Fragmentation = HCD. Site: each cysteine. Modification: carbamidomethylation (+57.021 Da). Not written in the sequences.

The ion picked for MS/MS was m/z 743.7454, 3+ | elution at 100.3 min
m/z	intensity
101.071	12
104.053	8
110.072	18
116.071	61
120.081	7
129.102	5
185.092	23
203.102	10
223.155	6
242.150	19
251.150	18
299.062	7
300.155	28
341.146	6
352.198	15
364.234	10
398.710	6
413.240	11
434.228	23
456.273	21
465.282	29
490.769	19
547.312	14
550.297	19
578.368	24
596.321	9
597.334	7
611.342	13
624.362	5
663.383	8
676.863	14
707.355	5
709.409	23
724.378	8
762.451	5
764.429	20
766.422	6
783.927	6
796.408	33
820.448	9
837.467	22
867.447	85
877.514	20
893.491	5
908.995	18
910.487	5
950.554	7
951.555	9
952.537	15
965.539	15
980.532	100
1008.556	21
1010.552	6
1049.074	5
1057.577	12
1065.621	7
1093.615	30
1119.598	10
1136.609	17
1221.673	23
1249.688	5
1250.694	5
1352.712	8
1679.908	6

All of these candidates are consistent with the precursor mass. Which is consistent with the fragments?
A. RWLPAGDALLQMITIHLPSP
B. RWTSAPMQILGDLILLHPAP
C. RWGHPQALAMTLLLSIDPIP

Candidate A.

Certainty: 0.99
Explained peaks: imm Q (101.07) | imm M (104.05) | imm H (110.07) | y1 (116.07) | y2-H2O (185.09) | y2 (203.10) | internal IH-CO (223.16) | internal LQ (242.15) | internal IH (251.15) | y3 (300.16) | internal PAGD (341.15) | internal TIH (352.20) | internal IHL (364.23) | b7++ (398.71) | y4 (413.24) | b8++ (434.23) | b3 (456.27) | internal ITIH (465.28) | b9++ (490.77) | b10++ (547.31) | y5 (550.30) | b11++ (611.34) | b5 (624.36) | y6 (663.38) | b12++ (676.86) | y7 (764.43) | b14++ (783.93) | b7 (796.41) | b8 (867.45) | y8 (877.51) | b16++ (909.00) | a9 (952.54) | b17++ (965.54) | b9 (980.53) | y9 (1008.56) | b19-NH3++ (1049.07) | b19++ (1057.58) | a10 (1065.62) | b10 (1093.62) | y10 (1136.61) | b11 (1221.67) | y11 (1249.69) | y11 iso1 (1250.69) | b12 (1352.71)